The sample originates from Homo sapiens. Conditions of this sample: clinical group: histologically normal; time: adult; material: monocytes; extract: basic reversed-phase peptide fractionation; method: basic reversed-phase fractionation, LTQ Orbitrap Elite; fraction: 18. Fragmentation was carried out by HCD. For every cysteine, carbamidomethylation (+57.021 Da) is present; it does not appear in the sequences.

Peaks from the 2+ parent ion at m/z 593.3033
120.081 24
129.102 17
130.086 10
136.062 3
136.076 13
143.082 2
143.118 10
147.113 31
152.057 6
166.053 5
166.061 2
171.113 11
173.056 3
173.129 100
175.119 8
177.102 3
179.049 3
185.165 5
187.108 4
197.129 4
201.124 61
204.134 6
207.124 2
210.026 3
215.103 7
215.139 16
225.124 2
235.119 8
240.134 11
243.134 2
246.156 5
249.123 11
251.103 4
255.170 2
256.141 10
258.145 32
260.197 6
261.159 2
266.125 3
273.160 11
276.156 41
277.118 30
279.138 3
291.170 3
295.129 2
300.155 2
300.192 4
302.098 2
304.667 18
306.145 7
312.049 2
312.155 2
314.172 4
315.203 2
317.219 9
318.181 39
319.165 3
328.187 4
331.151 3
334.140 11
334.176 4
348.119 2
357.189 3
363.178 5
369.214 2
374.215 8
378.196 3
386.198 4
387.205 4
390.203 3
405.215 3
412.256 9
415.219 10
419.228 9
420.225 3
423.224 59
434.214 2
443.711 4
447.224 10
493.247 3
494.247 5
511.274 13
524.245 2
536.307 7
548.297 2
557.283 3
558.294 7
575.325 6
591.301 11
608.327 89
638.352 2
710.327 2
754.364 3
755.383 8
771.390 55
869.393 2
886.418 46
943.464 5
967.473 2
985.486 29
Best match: SLVDYPHQAR
Estimated confidence: high
Modifications: none | Molecular formula: C52H80N16O16 | Theoretical neutral mass: 1184.5938 Da | Precursor error: -1.5 ppm | Bonds covered: 8 of 9 | Protein's organism: Homo sapiens | Measured neutral mass: 1184.592 Da | Stretches of unproven order: S1-L2
Identified fragments: 173.129 a2, 608.327 y5, 201.124 b2, 771.390 y6, 886.418 y7, 985.486 y8, 304.667 y5^2, 136.076 imm. Y, 511.274 y4, 591.301 y5-NH3, 415.219 b4, 175.119 y1, 374.215 y3, 235.119 int(PH), 215.103 int(VD), 246.156 y2, 363.178 int(PHQ), 494.247 y4-NH3, 328.187 int(LVD), 300.192 b3, 443.711 y7^2, 386.198 y6^2, 187.108 int(VD-CO), 493.247 y8^2, 754.364 y6-NH3, 266.125 int(HQ), 357.189 y3-NH3, 869.393 y7-NH3, 434.214 int(PHQA), 967.473 y8-H2O, 207.124 int(PH-CO)